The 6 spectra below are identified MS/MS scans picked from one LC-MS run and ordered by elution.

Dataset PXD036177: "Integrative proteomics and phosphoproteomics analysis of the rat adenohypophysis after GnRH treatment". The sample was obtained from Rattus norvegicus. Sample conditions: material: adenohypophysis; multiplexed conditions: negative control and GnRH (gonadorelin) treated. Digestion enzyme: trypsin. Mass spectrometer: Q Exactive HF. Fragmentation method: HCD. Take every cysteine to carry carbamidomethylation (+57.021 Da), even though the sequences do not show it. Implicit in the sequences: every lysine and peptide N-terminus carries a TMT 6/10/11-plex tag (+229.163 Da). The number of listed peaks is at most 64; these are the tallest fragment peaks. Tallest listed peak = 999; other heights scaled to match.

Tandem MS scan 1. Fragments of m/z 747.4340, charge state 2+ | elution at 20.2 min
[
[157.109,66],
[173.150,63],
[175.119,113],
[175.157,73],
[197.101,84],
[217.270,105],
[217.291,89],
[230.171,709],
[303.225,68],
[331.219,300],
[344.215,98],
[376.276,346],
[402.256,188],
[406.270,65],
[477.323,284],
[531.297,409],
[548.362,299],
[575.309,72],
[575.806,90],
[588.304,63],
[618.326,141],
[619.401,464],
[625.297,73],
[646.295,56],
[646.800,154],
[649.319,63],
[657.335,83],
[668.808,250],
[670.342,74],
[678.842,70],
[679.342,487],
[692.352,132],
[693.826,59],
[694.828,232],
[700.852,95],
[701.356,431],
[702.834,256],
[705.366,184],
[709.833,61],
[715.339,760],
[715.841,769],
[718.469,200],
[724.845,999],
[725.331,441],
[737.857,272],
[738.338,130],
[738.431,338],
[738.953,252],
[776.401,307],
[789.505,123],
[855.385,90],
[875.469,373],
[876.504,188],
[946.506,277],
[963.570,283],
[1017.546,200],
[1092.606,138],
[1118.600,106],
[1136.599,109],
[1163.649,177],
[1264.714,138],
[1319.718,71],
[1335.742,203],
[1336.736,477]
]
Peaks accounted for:
376.276 → y_1 +K
477.323 → y_2 +T
548.362 → y_3 +A
619.401 → y_4 +A
718.469 → y_5 +V
789.505 → y_6 +A
963.570 → y_8 +SS
1092.606 → y_9 +E
1163.649 → y_10 +A
331.219 → b_1 +T
402.256 → b_2 +A
531.297 → b_3 +E
618.326 → b_4 +S
705.366 → b_5 +S
776.401 → b_6 +A
875.469 → b_7 +V
946.506 → b_8 +A
1017.546 → b_9 +A
1118.600 → b_10 +T
303.225 → a_1
738.431 → p-H2O²⁺
230.171 → whole tag
Top candidate: TAESSAVAATK (confidence 99%)

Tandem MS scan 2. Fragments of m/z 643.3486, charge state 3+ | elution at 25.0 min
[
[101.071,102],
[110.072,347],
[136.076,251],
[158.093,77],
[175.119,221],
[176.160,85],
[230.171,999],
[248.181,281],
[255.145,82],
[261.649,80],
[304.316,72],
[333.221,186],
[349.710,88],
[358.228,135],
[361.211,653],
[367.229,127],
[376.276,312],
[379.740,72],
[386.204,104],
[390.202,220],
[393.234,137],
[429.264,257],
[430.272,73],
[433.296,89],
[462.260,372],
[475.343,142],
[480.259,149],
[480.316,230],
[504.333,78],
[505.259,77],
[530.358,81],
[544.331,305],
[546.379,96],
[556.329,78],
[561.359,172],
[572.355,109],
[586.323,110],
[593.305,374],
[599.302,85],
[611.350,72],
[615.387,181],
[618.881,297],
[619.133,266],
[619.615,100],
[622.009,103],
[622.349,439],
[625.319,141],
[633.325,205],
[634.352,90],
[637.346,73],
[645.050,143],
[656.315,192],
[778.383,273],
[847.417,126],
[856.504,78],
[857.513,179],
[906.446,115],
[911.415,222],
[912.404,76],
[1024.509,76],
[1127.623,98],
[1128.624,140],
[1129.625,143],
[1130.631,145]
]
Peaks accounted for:
376.276 → y_1 +K
475.343 → y_2 +V
546.379 → y_3 +A
633.325 → b_3 +RCS
656.315 → b_9²⁺
778.383 → b_4-H2O
637.346 → p-H2O³⁺
136.076 → imm. Y
230.171 → whole tag
Top candidate: RCSYIAESDAAVK (confidence 90%)

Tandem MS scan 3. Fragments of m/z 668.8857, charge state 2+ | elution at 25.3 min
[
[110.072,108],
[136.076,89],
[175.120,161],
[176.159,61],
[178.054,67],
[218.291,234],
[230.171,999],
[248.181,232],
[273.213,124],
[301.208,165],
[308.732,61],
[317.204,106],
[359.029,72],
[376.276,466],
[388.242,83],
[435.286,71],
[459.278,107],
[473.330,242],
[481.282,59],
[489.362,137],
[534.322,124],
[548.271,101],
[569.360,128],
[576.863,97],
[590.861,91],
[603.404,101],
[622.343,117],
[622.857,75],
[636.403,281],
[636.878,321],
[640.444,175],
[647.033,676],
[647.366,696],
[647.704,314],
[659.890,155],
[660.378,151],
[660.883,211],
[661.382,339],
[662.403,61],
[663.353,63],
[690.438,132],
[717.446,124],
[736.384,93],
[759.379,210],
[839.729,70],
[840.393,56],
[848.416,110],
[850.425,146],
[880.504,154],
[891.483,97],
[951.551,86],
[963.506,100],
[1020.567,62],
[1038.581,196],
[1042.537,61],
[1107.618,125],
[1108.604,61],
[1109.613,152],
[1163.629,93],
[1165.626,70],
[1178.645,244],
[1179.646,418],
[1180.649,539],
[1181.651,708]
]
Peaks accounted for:
376.276 → y_1 +K
489.362 → y_2 +L
603.404 → y_3 +N
690.438 → y_4 +S
1020.567 → y_7 +CAV
317.204 → b_1 +S
548.271 → b_3 +CA
848.416 → b_6 +VSN
659.890 → p-H2O²⁺
660.378 → p-NH3²⁺
230.171 → whole tag
660.883 → p-NH3²⁺ M+1
661.382 → p-NH3²⁺ M+2
Top candidate: SCAVSNLK (confidence 90%)

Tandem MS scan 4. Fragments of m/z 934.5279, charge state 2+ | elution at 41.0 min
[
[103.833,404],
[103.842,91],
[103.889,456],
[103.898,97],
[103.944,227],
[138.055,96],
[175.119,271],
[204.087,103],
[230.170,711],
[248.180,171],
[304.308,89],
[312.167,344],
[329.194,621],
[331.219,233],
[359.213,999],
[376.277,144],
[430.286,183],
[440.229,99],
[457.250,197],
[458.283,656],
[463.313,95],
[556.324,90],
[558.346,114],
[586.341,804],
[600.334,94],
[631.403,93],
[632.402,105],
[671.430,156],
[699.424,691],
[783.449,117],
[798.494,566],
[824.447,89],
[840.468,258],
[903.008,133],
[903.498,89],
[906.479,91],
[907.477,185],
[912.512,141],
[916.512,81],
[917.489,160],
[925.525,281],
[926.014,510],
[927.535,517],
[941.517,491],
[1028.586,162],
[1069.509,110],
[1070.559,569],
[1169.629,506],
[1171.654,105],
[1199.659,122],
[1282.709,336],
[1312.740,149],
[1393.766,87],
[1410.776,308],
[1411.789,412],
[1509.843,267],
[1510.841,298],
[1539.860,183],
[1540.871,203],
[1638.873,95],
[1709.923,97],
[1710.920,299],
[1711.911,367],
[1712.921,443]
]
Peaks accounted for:
175.119 → y_1 +R
329.194 → y_3 +PG
457.250 → y_4 +Q
556.324 → y_5 +V
783.449 → y_8 +GGL
840.468 → y_9 +G
941.517 → y_10 +T
1070.559 → y_11 +E
1169.629 → y_12 +V
1282.709 → y_13 +L
1410.776 → y_14 +Q
1509.843 → y_15 +V
359.213 → b_1 +E
458.283 → b_2 +V
586.341 → b_3 +Q
699.424 → b_4 +L
798.494 → b_5 +V
927.535 → b_6 +E
1028.586 → b_7 +T
1199.659 → b_10 +GGG
1312.740 → b_11 +L
1411.789 → b_12 +V
1539.860 → b_13 +Q
312.167 → y_3-NH3
440.229 → y_4-NH3
331.219 → a_1
430.286 → a_2
558.346 → a_3
671.430 → a_4
1171.654 → a_10
925.525 → p-H2O²⁺
926.014 → p-NH3²⁺
230.170 → whole tag
1510.841 → y_15 M+1
1540.871 → b_13 M+1
Top candidate: EVQLVETGGGLVQPGR (confidence 99%)

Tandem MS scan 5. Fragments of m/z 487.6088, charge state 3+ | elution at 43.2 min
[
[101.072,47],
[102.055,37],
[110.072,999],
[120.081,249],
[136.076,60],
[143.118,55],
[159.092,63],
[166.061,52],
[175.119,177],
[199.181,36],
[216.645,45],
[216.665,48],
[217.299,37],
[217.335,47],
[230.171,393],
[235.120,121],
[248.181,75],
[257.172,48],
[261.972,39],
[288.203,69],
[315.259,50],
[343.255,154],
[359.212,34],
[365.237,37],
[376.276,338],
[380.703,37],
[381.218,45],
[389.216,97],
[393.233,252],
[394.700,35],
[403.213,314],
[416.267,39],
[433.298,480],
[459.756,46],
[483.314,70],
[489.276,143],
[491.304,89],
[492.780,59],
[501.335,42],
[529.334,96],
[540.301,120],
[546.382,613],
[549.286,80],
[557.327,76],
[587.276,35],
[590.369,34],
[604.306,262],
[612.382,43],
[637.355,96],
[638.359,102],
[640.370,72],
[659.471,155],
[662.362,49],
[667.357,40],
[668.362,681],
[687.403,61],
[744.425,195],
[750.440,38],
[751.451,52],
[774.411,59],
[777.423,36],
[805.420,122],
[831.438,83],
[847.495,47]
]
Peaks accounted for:
175.119 → y_1 +R
489.276 → y_4 +NTV
604.306 → y_5 +D
774.411 → y_7 +GL
831.438 → y_8 +G
343.255 → b_1 +L
529.334 → b_2 +W
687.403 → b_4 +TG
744.425 → b_5 +G
587.276 → y_5-NH3
315.259 → a_1
501.335 → a_2
159.092 → imm. W
230.171 → whole tag
Top candidate: LWTGGLDNTVR (confidence 99%)

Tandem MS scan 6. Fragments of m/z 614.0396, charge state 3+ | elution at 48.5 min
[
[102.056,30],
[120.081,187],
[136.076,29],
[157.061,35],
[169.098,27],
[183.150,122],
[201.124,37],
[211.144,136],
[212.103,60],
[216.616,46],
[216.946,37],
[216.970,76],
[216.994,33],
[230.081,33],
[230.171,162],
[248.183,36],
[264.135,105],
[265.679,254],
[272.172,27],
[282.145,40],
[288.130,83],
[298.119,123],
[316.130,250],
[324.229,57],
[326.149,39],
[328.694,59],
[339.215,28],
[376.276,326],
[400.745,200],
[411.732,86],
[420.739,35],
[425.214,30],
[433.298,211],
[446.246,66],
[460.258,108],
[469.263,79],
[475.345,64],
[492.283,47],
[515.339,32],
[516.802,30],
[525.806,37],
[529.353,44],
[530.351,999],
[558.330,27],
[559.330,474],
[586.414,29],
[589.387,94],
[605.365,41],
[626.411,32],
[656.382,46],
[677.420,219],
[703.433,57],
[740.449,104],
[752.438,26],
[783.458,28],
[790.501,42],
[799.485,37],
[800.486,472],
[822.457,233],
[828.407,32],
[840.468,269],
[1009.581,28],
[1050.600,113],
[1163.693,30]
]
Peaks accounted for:
376.276 → y_1 +K
433.298 → y_2 +G
530.351 → y_3 +P
265.679 → y_3²⁺
677.420 → y_4 +F
339.215 → y_4²⁺
790.501 → y_5 +L
446.246 → b_2 +ES
559.330 → b_3 +L
656.382 → b_4 +P
840.468 → b_6 +PS
1050.600 → b_8 +PL
1163.693 → b_9 +L
822.457 → b_6-H2O
183.150 → int. LP-CO
201.124 → int. SL
211.144 → int. LP
264.135 → int. PPS-H2O
282.145 → int. PPS
324.229 → int. PLL
492.283 → int. PPSPL
605.365 → int. PPSPLL
102.056 → imm. E
120.081 → imm. F
230.171 → whole tag
Top candidate: ESLPPSPLLFPGK (confidence 99%)